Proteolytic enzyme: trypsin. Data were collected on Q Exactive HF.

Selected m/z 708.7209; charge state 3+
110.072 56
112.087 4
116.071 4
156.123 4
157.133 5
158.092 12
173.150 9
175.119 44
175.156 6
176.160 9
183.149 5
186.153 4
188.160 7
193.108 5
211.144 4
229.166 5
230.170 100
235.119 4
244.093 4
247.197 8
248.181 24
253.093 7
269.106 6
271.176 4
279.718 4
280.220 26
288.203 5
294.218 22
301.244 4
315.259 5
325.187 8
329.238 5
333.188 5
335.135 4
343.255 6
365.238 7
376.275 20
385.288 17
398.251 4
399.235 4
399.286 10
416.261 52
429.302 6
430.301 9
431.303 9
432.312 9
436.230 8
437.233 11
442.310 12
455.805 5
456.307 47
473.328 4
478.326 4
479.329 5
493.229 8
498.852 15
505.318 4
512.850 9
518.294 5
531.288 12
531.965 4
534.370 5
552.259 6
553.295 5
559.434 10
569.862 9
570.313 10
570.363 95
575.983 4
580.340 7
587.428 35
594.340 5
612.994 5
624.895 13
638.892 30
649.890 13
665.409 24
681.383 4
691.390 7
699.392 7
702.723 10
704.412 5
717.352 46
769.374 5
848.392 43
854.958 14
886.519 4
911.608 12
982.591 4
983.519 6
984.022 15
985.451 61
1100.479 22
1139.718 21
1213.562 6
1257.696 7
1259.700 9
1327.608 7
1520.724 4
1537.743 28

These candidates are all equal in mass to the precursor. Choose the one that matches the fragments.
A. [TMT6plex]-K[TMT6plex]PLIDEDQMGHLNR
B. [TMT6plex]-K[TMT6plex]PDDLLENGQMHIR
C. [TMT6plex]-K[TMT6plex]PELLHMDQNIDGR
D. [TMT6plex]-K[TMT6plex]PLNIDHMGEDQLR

Answer: D
How many b and y ions does each candidate match? 8 for A, 6 for B, 5 for C and 24 for D.

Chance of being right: 99%
Interpreted peaks: 110.07 H immonium, 112.09 R-NH3 immonium, 158.09 y1-NH3+, 175.12 y1+, 183.15 int(PL-CO), 211.14 int(PL), 230.17 whole tag, 244.09 int(DQ), 253.09 int(DH), 269.11 int(HM), 271.18 y2-NH3+, 288.20 y2+, 294.22 b1++, 325.19 int(PLN), 398.25 y3-H2O+, 399.24 y3-NH3+, 399.29 b3++, 416.26 y3+, 456.31 b4++, 493.23 y8++, 512.85 b5++, 531.29 y4+, 553.30 int(PLNID), 559.43 a1+, 570.36 b6++, 587.43 b1+, 638.89 b7++, 702.72 precursor-H2O+++, 704.41 b8++, 717.35 y6+, 769.37 y13++, 848.39 y7+, 854.96 b11++, 911.61 b4+, 985.45 y8+, 1100.48 y9+, 1139.72 b6+, 1213.56 y10+, 1327.61 y11+, 1520.72 y13-NH3+, 1537.74 y13+